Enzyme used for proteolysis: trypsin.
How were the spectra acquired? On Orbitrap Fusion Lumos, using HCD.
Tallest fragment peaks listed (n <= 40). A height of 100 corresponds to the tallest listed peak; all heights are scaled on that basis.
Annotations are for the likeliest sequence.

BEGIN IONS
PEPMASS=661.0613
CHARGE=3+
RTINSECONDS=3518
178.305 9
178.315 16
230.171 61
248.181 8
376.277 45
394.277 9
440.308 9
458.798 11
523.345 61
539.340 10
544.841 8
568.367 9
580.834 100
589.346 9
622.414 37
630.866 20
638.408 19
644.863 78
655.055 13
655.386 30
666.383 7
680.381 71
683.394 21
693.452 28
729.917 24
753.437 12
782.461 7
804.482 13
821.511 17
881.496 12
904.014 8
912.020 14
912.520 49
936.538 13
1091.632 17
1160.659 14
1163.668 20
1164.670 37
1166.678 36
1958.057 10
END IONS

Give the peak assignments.
376.28 y(1) | 523.35 y(2) | 622.41 y(3) | 693.45 y(4) | 821.51 y(5) | 936.54 y(6) | 394.28 b(3)^2 | 458.80 b(4)^2 | 1160.66 b(6) | 580.83 b(6)^2 | 644.86 b(7)^2 | 680.38 b(8)^2 | 729.92 b(9)^2 | 804.48 y(5)-NH3 | 655.06 parent-H2O^3 | 655.39 parent-NH3^3 | 230.17 tag ion

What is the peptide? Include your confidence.
[+229.1629]-K[+229.1629]LSEEDQAVFK[+229.1629] (99%)

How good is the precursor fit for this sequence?
m/z (calc) = 661.0573; error = +6.1 ppm.